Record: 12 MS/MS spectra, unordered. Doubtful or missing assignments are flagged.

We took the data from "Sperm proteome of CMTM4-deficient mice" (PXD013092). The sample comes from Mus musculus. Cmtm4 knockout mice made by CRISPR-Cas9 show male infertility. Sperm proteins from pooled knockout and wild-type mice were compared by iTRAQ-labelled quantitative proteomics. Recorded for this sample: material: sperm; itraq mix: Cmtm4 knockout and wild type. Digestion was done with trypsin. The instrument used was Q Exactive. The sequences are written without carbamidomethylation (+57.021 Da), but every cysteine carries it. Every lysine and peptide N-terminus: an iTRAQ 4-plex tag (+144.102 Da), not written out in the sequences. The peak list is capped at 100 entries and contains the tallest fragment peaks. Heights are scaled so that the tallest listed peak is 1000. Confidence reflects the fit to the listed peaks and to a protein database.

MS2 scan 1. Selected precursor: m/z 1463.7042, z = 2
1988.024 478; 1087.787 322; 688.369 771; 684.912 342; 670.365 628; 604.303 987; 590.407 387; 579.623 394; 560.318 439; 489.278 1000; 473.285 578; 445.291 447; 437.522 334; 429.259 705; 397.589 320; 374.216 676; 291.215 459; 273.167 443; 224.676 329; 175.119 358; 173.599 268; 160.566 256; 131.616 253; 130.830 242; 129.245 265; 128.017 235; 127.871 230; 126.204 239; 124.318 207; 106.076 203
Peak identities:
  175.119 y1
  273.167 b1
  374.216 b2
  445.291 a3
  473.285 b3
  489.278 y4
  560.318 b4
  604.303 y5
  670.365 b5-H2O
  688.369 b5
Peptide: QTVSQWLQTLSGMSASDELDDSQVR picked at isotope +1 (probable, 90%)
Molecular formula: C119[13C]3H197N34[15N]O46S | Explained intensity: 49% | Protein match: Vacuolar protein sorting-associated protein 28 homolog (Vps28, Q9D1C8) | Order not shown by the fragments: W6-D20, S22-V24

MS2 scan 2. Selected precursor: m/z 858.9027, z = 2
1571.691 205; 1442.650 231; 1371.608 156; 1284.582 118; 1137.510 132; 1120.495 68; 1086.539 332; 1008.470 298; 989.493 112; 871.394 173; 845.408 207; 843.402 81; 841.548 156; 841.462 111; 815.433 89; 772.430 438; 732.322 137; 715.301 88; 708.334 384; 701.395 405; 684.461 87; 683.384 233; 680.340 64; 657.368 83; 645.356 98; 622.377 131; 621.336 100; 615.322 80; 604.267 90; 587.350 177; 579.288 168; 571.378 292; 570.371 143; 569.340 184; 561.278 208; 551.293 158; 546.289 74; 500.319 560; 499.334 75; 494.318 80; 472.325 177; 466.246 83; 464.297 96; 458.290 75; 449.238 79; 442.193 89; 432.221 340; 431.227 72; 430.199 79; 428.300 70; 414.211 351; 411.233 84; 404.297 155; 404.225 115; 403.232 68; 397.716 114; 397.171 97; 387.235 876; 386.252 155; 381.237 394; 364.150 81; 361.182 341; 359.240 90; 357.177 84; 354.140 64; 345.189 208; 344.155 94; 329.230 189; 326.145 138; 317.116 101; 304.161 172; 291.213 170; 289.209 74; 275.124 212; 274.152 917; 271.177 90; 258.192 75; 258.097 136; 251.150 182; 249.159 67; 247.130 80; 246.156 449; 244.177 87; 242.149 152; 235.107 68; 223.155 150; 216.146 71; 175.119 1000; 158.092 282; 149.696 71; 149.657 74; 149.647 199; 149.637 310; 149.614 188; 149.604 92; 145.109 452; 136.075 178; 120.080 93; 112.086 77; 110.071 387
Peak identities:
  112.086 imm R-NH3
  120.080 imm F
  136.075 imm Y
  145.109 intact tag
  158.092 y1-NH3
  175.119 y1
  246.156 a1
  274.152 b1
  304.161 y2
  344.155 y3-NH3
  345.189 b2
  361.182 y3
  364.150 int. SFE
  404.225 a3
  414.211 b3-H2O
  432.221 b3
  551.293 a4
  561.278 b4-H2O
  579.288 b4
  604.267 y5
  680.340 a5
  708.334 b5
  715.301 y6-NH3
  732.322 y6
  843.402 a6
  845.408 y7
  871.394 b6
  1008.470 y8
  1120.495 y9-NH3
  1137.510 y9
  1284.582 y10
  1371.608 y11
  1442.650 y12
Peptide: EASFEYLQNEGER picked at isotope +1 (confident, 99%)
Molecular formula: C71[13C]3H110N19[15N]O27 | Explained intensity: 43% | Order not shown by the fragments: N9-E10

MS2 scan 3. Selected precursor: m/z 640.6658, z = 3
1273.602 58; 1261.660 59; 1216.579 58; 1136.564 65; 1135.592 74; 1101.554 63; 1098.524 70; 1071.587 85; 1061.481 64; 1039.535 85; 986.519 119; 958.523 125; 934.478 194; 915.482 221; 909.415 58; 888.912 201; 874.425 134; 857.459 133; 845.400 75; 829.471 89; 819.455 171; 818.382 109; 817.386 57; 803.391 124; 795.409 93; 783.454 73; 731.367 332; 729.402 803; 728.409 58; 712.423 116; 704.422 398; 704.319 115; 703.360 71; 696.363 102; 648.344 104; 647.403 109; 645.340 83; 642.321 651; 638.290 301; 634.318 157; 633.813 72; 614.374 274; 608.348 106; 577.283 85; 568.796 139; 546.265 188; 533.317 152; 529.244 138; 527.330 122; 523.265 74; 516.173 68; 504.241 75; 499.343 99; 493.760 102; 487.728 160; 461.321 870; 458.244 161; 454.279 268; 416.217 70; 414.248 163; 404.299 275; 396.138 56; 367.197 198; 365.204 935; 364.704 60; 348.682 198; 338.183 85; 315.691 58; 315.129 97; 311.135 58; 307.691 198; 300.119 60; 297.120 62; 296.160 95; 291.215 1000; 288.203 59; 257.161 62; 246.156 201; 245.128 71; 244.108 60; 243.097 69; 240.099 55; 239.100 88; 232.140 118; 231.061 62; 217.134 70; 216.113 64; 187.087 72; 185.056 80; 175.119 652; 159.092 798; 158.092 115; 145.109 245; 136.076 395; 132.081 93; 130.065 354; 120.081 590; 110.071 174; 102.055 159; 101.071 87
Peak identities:
  145.109 intact tag
  159.092 imm W
  291.215 y1
  307.691 b4²⁺
  315.691 y4-NH3²⁺
  365.204 b5²⁺
  404.299 y2
  458.244 b6²⁺
  461.321 y3
  493.760 b7²⁺
  499.343 b3
  614.374 b4
  647.403 y4
  704.422 y5
  729.402 b5
  819.455 y6
  915.482 b6
  934.478 y7
  958.523 a7
  986.519 b7
  1101.554 b8
  1216.579 b9
  1273.602 b10
Peptide: RVVDDWAN[+0.9840]DGWGLK (confident, 99%)
Molecular formula: C81[13C]6H130N22[15N]2O25 | Explained intensity: 42% | Protein match: Calnexin (Canx, P35564) | Order not shown by the fragments: R1-V3

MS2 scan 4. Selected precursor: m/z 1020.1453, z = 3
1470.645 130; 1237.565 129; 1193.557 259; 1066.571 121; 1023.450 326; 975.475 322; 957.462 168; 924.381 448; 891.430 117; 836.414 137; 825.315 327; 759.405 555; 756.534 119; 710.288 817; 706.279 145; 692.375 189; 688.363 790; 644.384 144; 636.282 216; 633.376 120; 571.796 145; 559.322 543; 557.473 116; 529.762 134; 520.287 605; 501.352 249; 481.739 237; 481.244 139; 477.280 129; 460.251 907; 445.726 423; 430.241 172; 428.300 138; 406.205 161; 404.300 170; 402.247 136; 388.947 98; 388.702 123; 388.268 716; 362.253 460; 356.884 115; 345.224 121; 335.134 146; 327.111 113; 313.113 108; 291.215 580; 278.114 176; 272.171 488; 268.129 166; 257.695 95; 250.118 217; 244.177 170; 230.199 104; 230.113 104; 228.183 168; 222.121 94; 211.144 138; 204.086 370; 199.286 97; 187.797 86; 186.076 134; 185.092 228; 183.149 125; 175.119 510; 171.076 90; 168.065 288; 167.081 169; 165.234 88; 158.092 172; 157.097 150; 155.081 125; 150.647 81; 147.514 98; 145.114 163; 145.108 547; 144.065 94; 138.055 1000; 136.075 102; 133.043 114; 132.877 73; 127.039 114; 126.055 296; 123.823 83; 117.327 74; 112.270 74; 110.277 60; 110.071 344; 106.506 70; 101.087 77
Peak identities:
  133.043 imm C(cam)
  136.075 imm Y
  145.108 intact tag
  158.092 y1-NH3
  175.119 y1
  244.177 b1
  335.134 int. NYG
  345.224 b2
  406.205 y4
  460.251 b3
  559.322 b4
  688.363 b5
  710.288 y7
  759.405 b6
  825.315 y8
  924.381 y9
  957.462 b8-H2O
  975.475 b8
  1023.450 y10
  1193.557 y12
  1470.645 y14
Peptide: VTDVEATDTNNPSVNYGIVVDCGSSGSR picked at isotope +1 (probable, 95%)
Molecular formula: C122[13C]3H201N36[15N]O50S | Explained intensity: 37% | Order not shown by the fragments: T7-D8, T9-V14, N15-Y16, G17-I18, C22-S24, S25-S27

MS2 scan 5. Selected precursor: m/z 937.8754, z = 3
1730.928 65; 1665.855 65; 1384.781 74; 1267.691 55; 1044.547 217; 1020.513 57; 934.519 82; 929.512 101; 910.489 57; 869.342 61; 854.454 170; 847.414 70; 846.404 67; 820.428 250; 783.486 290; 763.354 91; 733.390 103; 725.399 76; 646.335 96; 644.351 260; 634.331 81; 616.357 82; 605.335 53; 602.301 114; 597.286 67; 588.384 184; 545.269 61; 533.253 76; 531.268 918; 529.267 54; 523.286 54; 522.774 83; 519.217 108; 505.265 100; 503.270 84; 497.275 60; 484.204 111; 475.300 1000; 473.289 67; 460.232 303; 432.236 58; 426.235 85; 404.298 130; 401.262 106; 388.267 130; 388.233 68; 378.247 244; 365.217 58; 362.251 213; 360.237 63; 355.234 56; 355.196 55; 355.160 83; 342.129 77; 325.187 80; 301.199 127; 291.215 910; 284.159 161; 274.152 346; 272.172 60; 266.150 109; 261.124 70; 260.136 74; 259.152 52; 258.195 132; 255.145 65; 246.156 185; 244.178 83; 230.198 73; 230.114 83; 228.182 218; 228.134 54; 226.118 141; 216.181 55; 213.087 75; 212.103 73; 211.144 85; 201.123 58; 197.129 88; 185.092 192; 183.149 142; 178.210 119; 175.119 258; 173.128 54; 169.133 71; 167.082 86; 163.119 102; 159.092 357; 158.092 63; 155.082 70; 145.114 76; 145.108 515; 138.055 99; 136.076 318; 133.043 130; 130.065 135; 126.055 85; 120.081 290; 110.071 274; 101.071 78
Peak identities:
  101.071 imm Q
  145.108 intact tag
  159.092 imm W
  246.156 a1
  266.150 int. PSV-H2O
  274.152 b1
  284.159 int. PSV
  291.215 y1
  355.160 int. PQE
  360.237 y2-H2O
  378.247 y2
  432.236 a2
  460.232 b2
  475.300 y3
  484.204 int. PQEE
  503.270 a3
  531.268 b3
  588.384 y4
  597.286 int. PQEEL
  616.357 a4
  644.351 b4
  783.486 int. PSVVQK
  1384.781 y11
Peptide: EWALPSVVQKPQEELSLLPSK picked at isotope +1 (probable, 90%)
Molecular formula: C121[13C]9H212N29[15N]3O36 | Explained intensity: 45% | Protein match: Spermatogenesis associated 31 subfamily D, member 1D (Spata31d1d, E9Q5W2) | Order not shown by the fragments: P5-K10, P11-L17

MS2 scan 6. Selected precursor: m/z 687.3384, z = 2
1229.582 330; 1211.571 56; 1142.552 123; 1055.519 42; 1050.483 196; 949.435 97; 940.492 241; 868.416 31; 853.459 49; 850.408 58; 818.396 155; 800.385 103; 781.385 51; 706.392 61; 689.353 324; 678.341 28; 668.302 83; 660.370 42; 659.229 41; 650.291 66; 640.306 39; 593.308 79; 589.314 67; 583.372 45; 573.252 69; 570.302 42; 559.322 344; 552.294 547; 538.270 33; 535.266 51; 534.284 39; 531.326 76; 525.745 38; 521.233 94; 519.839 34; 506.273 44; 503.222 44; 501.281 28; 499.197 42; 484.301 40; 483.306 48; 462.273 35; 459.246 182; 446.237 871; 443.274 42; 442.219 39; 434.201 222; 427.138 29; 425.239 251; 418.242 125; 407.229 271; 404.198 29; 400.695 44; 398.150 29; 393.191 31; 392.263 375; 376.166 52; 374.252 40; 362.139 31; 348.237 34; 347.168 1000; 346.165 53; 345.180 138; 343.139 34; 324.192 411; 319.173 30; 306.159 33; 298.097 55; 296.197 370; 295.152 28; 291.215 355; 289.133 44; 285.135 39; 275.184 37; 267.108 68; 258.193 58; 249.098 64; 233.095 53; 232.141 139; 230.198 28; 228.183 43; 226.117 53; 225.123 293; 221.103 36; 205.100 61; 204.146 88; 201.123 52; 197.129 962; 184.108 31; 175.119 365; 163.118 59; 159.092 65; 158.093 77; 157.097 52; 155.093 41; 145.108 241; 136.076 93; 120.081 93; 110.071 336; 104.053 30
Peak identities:
  104.053 imm M
  120.081 imm F
  145.108 intact tag
  158.093 y1-NH3
  175.119 y1
  204.146 a1
  232.141 b1
  289.133 y2-NH3
  306.159 y2
  319.173 b2
  376.166 y3-NH3
  393.191 y3
  434.201 b3
  503.222 b4-H2O
  506.273 y4
  521.233 b4
  593.308 y5
  640.306 a5
  650.291 b5-H2O
  668.302 b5
  678.341 precursor-H2O²⁺
  706.392 y6
  781.385 b6
  850.408 b7-H2O
  853.459 y7
  868.416 b7
  940.492 y8
  1055.519 y9
  1142.552 y10
Peptide: SSDSFLSLSMR (probable, 90%)
Molecular formula: C55[13C]3H96N15[15N]O20S | Explained intensity: 20% | Protein match: Sperm flagellar protein 2 (Spef2, Q8C9J3) | Order not shown by the fragments: none

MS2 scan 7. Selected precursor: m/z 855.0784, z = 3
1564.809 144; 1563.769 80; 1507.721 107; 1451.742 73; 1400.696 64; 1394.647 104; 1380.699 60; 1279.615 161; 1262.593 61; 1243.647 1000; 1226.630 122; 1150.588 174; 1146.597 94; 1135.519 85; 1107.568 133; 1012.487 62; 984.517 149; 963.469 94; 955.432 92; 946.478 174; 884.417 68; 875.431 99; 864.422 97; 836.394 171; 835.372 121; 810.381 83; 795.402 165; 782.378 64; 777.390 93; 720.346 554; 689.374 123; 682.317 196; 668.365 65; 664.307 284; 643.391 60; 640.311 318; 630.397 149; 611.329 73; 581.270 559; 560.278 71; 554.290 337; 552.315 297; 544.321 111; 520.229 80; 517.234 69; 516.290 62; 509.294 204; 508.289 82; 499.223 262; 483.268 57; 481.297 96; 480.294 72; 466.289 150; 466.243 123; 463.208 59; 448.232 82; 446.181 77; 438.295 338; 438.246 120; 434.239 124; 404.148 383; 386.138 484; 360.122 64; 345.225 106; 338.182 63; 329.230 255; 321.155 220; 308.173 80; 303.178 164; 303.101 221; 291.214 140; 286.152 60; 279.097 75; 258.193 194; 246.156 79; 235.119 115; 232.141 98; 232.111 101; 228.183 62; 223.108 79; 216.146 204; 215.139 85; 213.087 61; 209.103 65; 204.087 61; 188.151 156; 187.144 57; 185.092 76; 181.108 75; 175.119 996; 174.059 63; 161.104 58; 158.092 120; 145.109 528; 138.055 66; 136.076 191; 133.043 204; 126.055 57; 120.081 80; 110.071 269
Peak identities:
  133.043 imm C(cam)
  136.076 imm Y
  145.109 intact tag
  158.092 y1-NH3
  175.119 y1
  188.151 a1
  216.146 b1
  246.156 y2
  303.178 b2
  438.246 a3
  448.232 b3-H2O
  466.243 b3
  520.229 y4
  554.290 y8²⁺
  560.278 int. DGDK
  581.270 b4
  640.311 y10²⁺
  664.307 b5-H2O
  682.317 b5
  720.346 y6
  777.390 b6-H2O
  795.402 b6
  835.372 y7
  955.432 b7
  1012.487 b16-H2O²⁺
  1107.568 y8
  1262.593 y10-NH3
  1279.615 y10
  1394.647 y11
  1507.721 y12
Peptide: ASYDTLCVLDGDKDSINCAR picked at isotope +2 (confident, 99%)
Molecular formula: C100[13C]6H173N29[15N]2O38S2 | Explained intensity: 41% | Protein match: Ubiquitin carboxyl-terminal hydrolase 9X (Usp9x, P70398) | Order not shown by the fragments: G11-D12, S15-I16, N17-C18

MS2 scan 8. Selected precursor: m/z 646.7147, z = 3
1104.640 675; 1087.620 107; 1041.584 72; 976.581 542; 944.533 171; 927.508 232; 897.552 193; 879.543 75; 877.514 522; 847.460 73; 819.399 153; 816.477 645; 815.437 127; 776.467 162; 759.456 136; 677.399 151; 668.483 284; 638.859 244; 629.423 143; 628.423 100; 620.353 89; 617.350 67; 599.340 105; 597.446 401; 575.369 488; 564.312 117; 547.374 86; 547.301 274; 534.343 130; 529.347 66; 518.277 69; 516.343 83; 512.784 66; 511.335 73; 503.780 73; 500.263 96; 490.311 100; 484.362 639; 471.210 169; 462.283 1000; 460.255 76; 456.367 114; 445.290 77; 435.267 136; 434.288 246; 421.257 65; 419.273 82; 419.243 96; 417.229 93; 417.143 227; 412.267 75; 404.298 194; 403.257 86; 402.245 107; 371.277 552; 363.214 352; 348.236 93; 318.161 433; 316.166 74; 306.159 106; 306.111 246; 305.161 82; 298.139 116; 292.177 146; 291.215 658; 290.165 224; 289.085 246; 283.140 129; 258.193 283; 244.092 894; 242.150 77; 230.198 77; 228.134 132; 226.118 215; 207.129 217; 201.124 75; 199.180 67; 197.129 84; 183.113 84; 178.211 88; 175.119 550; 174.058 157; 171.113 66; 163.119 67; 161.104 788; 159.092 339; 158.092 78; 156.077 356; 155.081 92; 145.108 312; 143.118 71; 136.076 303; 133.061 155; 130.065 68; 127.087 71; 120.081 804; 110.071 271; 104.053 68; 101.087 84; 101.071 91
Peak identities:
  101.071 imm Q
  104.053 imm M
  145.108 intact tag
  158.092 y1-NH3
  175.119 y1
  230.198 a1
  244.092 int. AN[+0.9840]G
  258.193 b1
  283.140 int. GPQ
  306.159 y2
  371.277 b2
  419.243 y3
  456.367 a3
  484.362 b3
  512.784 y9-NH3²⁺
  547.301 y4
  597.446 b4
  668.483 b5
  759.456 y6
  816.477 y7
  879.543 b8-H2O
  897.552 b8
  927.508 y8-NH3
  944.533 y8
  1041.584 y9
Peptide: LIILAN[+0.9840]GGPQGLVQIMR (probable, 90%)
Molecular formula: C84[13C]3H152N23[15N]O23S | Explained intensity: 31% | Protein match: Junction plakoglobin (Jup, Q02257) | Order not shown by the fragments: N6-G8, L12-V13

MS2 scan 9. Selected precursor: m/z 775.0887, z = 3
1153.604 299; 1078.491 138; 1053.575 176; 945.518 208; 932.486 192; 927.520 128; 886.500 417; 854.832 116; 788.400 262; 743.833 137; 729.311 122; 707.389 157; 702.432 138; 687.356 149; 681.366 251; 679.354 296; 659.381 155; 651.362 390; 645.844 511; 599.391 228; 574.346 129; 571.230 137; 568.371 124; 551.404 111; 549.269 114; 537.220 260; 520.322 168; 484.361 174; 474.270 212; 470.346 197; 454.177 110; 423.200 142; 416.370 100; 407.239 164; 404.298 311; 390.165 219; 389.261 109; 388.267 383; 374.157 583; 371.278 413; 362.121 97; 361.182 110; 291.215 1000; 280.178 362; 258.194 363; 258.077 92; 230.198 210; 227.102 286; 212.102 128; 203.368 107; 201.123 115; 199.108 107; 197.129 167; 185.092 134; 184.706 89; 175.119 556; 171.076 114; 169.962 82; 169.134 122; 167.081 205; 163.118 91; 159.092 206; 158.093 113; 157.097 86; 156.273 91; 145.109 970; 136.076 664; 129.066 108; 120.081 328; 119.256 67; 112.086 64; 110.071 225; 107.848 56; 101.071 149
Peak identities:
  136.076 imm Y
  145.109 intact tag
  230.198 a1
  258.194 b1
  291.215 y1
  371.278 b2
  390.165 int. PEY
  404.298 y2
  484.361 b3
  599.391 b4
  651.362 y4
  886.500 b7
  1153.604 y8
Peptide: ILIDTGEPSVPEYISCLK picked at isotope +1 (confident, 99%)
Molecular formula: C99[13C]6H172N22[15N]2O32S | Explained intensity: 35% | Protein match: Endoribonuclease LACTB2 (Lactb2, Q99KR3) | Order not shown by the fragments: T5-E7, P8-V10, P11-I14, S15-C16

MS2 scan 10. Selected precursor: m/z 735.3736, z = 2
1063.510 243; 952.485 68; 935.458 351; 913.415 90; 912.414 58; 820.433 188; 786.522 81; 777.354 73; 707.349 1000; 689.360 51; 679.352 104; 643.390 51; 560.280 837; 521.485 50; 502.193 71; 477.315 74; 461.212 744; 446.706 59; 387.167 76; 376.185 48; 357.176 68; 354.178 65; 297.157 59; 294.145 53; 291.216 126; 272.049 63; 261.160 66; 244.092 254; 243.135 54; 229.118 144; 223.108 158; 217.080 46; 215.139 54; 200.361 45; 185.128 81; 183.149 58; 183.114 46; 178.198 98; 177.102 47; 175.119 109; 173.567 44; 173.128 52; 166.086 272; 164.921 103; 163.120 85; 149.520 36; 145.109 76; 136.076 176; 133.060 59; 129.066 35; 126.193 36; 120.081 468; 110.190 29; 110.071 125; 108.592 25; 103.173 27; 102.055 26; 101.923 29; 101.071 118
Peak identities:
  101.071 imm Q
  120.081 imm F
  129.066 int. AG
  145.109 intact tag
  166.086 y1
  185.128 int. IA
  223.108 y2
  229.118 int. ID
  244.092 int. DQ
  261.160 int. FI
  294.145 y3
  357.176 int. IDQ
  376.185 int. FID
  461.212 b3
  560.280 b4
  679.352 a5
  707.349 b5
  820.433 b6
  935.458 b7
  1063.510 b8
Peptide: SNDVFIDQIAGF (confident, 99%)
Molecular formula: C64[13C]3H100N15[15N]O21 | Explained intensity: 68% | Protein match: Fibrous sheath-interacting protein 2 (Fsip2, A2ARZ3) | Order not shown by the fragments: S1-D3

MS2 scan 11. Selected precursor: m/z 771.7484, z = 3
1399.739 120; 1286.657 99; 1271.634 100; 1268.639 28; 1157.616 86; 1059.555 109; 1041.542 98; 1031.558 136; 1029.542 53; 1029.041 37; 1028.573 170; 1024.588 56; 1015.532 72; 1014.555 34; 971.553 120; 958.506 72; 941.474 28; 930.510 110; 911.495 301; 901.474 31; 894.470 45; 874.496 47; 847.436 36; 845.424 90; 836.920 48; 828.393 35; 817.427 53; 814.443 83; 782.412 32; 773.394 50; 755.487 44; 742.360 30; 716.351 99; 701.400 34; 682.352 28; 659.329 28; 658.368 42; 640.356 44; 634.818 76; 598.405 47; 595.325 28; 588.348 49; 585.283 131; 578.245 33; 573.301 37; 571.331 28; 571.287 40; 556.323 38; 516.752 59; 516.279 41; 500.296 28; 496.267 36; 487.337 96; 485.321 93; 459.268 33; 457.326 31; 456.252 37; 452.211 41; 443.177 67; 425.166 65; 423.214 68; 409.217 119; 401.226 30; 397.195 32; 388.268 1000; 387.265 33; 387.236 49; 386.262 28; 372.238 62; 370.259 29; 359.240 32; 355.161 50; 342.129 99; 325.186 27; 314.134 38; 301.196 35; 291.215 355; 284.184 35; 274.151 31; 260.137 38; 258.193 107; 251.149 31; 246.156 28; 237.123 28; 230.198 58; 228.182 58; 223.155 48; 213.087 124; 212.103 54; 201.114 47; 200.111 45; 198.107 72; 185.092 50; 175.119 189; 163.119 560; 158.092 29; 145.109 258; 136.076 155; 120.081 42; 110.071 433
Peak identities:
  110.071 imm H
  136.076 imm Y
  145.109 intact tag
  158.092 y1-NH3
  175.119 y1
  260.137 b1
  355.161 int. PEQ
  397.195 b2
  456.252 y8²⁺
  496.267 b3
  588.348 y5
  659.329 b4
  814.443 y7
  894.470 y8-NH3
  911.495 y8
  1014.555 b7
  1024.588 y9
  1271.634 b9-NH3
Peptide: DHVYLQ[+0.9840]LHHLPPEQLATR picked at isotope +1 (likely, 65%)

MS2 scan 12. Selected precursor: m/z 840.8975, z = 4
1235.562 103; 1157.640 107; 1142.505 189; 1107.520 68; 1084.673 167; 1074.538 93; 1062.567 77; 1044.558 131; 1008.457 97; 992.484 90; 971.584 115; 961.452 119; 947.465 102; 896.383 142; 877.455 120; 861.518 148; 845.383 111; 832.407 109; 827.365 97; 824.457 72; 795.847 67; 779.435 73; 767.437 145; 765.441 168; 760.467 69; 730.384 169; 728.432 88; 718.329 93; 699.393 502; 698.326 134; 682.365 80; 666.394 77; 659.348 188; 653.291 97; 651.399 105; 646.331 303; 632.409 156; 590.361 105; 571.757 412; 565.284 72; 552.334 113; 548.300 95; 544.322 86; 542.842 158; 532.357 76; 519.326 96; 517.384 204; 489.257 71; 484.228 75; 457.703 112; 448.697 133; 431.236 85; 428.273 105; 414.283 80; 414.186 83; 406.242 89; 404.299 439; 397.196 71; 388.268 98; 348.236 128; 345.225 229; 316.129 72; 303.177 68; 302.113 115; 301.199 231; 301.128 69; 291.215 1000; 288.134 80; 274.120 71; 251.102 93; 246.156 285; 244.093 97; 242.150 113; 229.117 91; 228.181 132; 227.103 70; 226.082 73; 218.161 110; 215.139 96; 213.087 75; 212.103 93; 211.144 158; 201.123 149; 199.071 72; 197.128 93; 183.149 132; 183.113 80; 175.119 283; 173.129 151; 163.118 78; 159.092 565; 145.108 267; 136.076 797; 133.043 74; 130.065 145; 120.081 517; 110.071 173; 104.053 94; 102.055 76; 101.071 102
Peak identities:
  101.071 imm Q
  102.055 imm E
  104.053 imm M
  110.071 imm H
  136.076 imm Y
  145.108 intact tag
  159.092 imm W
  291.215 y1
  397.196 b2
  404.299 y2
  414.186 b6²⁺
  448.697 b7-H2O²⁺
  457.703 b7²⁺
  484.228 b3
  517.384 y3
  565.284 b4-H2O
  571.757 b9²⁺
  632.409 y4
  653.291 b10²⁺
  698.326 b5
  760.467 y5
  795.847 b13-H2O²⁺
  827.365 b6
  861.518 y6
  896.383 b7-H2O
  1142.505 b9
Peptide: DHSVDESLDYMATWN[+0.9840]MSMLQTQDIIK (likely, 65%) or DHSVDESLDYMATWNMSMLQTQDIIK picked at isotope +1 (unlikely, 15%) or DHSVDESLDYMATWNMSMLQ[+0.9840]TQDIIK (unlikely, 10%)
Either deamidation, or the instrument picked a heavier isotope.
Protein match: Delta(3,5)-Delta(2,4)-dienoyl-CoA isomerase, mitochondrial (Ech1, O35459)